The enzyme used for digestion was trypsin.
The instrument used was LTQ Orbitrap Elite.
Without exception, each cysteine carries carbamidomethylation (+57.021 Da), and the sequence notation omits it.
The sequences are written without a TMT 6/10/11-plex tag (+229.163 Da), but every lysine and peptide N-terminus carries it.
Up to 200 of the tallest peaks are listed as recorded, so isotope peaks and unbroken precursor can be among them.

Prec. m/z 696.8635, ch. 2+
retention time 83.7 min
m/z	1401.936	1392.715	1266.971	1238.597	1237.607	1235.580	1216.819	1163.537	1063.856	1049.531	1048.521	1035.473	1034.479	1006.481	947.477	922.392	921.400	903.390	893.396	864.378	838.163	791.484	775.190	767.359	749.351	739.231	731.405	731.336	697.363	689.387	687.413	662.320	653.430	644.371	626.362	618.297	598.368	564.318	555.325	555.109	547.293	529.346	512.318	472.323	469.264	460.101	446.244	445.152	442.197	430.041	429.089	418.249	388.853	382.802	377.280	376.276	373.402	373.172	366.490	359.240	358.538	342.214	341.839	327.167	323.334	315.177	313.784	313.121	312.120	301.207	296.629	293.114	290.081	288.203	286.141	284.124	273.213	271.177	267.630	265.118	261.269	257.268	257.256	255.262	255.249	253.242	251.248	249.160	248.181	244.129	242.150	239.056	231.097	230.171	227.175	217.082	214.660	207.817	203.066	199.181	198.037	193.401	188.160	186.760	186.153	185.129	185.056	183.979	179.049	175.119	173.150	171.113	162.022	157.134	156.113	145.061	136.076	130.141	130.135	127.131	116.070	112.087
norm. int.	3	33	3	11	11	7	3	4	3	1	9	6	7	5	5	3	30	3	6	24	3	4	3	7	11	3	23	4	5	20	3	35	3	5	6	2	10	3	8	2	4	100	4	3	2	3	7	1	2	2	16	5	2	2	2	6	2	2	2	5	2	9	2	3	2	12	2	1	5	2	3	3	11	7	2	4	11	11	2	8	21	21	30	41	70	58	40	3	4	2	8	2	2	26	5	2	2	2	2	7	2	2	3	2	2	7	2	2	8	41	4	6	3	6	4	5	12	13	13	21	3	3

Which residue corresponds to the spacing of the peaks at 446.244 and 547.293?
A difference of 101.049 is observed; it matches threonine (T), residue mass 101.048.

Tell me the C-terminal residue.
R, arginine.

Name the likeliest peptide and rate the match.
DTTDSN[+0.9840]GLALR
Probability: 0.99

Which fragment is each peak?
175.119 y1 | 288.203 y2 | 359.240 y3 | 472.323 y4 | 529.346 y5 | 644.371 y6 | 731.405 y7 | 947.477 y9 | 1048.521 y10 | 446.244 b2 | 547.293 b3 | 662.320 b4 | 749.351 b5 | 864.378 b6 | 921.400 b7 | 1034.479 b8 | 271.177 y2-NH3 | 342.214 y3-NH3 | 512.318 y5-NH3 | 731.336 b5-H2O | 903.390 b7-H2O | 418.249 a2 | 1392.715 precursor | 242.150 internal GLA | 286.141 internal N[+0.9840]GL | 373.172 internal SN[+0.9840]GL | 112.087 Imm-R-NH3 | 230.171 cleaved tag | 127.131 reporter | 130.135 reporter | 130.141 reporter | 1049.531 y10 13C

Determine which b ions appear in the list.
b2, b3, b4, b5, b6, b7 and b8.

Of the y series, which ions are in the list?
y1, y2, y3, y4, y5, y6, y7, y9 and y10.

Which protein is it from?
D-arabinitol 2-dehydrogenase [ribulose-forming] (A0A3Q2EF93), residues 228 to 238; number of other genes with the same peptide: 1.